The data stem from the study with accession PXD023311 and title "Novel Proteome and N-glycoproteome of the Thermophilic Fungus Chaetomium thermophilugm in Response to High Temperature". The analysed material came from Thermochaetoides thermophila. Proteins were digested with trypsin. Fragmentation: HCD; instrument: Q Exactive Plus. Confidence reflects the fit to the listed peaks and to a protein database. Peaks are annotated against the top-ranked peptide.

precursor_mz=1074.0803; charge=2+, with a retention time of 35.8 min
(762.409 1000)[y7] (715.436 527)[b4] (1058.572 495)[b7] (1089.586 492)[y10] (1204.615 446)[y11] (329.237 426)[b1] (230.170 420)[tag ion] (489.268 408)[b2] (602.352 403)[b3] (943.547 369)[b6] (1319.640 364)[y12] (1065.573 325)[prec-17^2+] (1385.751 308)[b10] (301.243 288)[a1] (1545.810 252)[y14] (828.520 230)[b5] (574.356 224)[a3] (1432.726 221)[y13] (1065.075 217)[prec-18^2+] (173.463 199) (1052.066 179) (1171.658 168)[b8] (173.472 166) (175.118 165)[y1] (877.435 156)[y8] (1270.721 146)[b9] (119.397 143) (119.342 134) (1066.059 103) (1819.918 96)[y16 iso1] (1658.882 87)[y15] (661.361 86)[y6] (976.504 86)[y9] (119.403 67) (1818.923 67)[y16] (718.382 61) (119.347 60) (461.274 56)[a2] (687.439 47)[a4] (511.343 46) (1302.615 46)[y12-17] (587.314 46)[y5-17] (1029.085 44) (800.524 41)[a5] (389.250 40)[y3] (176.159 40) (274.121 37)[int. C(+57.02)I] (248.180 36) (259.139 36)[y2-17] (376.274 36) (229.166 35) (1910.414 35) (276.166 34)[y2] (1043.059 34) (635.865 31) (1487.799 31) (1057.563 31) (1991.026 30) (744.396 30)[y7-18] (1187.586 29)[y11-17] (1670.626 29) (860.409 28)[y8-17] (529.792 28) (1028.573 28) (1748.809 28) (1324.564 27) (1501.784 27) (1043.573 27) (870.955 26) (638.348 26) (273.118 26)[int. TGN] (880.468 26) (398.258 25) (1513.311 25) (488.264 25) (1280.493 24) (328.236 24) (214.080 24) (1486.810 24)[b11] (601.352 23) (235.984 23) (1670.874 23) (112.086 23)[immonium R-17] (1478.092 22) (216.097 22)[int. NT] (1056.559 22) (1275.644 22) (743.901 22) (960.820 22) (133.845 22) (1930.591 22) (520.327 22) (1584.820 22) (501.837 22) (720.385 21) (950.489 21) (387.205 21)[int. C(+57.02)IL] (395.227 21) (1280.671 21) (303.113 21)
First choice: (+229.16)-VC(+57.02)ILIDDLVDTGNTITR [very high]
Modified residues: a TMT 6/10/11-plex tag on the N-terminus and carbamidomethylation on C2
Chemical formula: C89[13C]4H160N23[15N]O31S
Monoisotopic mass: 2146.1507 Da
Precursor mass error: -2.1 ppm
Matched intensity: 79%
Backbone bonds with an ion: 14 of 16
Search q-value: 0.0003
Protein match: ribose-phosphate diphosphokinase (CTHT_0004740, G0RXY6)
Residues: 333-349